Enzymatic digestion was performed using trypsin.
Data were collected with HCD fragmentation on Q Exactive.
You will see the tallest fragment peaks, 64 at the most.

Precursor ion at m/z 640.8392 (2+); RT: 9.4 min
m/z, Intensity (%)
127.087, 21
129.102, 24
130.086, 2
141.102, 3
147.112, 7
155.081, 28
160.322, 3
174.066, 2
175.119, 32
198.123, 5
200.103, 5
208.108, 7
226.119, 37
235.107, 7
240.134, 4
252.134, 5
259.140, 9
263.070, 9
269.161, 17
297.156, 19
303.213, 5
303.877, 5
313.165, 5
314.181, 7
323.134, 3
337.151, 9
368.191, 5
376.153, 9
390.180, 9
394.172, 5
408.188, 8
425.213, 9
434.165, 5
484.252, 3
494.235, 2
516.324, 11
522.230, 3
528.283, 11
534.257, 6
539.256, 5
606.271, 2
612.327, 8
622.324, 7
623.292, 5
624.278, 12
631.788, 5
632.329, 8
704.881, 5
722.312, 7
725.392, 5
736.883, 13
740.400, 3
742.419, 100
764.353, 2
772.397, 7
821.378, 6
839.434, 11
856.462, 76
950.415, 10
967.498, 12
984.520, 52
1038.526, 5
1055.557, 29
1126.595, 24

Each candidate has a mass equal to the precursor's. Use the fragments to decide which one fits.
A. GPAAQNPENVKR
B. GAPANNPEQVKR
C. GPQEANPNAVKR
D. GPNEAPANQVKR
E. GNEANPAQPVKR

Option A.

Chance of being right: 99%
Explained peaks: y6 at 742.419; y7 at 856.462; y8 at 984.520; b3 at 226.119; y1 at 175.119; y9 at 1055.557; b2 at 155.081; y10 at 1126.595; a2 at 127.087; b4 at 297.156; a4 at 269.161; y8-NH3 at 967.498; y7-NH3 at 839.434; y4 at 516.324; y9(2+) at 528.283; b5 at 425.213; precursor-NH3(2+) at 632.329; b5-NH3 at 408.188; y11(2+) at 612.327; b3-H2O at 208.108; b6 at 539.256; a3 at 198.123; y6-NH3 at 725.392; y9-NH3 at 1038.526; int AQ at 200.103; y2 at 303.213; int PAAQ at 368.191; int PAA at 240.134; y8-NH3(2+) at 484.252; b6-NH3 at 522.230